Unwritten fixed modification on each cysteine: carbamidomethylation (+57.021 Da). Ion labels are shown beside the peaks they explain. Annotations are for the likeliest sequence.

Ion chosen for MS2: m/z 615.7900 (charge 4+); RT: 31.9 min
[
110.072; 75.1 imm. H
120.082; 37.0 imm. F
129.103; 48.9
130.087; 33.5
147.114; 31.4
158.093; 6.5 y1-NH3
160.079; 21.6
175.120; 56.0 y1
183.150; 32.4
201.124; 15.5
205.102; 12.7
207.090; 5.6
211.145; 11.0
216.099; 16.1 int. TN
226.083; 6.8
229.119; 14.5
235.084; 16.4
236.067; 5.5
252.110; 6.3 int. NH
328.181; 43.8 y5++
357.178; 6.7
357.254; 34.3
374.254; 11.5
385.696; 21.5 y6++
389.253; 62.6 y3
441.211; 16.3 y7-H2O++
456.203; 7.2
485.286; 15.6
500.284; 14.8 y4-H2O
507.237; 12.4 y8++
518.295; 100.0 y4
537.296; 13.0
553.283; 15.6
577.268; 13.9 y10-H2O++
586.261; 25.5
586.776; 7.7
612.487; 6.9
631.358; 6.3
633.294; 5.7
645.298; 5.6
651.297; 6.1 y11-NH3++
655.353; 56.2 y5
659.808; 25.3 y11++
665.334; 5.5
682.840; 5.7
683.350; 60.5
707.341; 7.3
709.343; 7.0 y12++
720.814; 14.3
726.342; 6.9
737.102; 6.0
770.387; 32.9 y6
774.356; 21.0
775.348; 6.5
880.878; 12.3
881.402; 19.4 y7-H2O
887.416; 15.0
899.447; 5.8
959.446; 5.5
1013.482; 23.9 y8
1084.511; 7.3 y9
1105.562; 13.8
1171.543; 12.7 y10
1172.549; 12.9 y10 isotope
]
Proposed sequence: [Acetyl]-KTKMTNHCVFSANEDHETIR (0.99)
PTMs: acetylation on the N-terminus | Mass error: -0.5 ppm | From protein: eIF5-mimic protein 1 (BZW2, Q9Y6E2) | Location: 90-109

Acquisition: The sample was obtained from Homo sapiens. Fragmentation by HCD.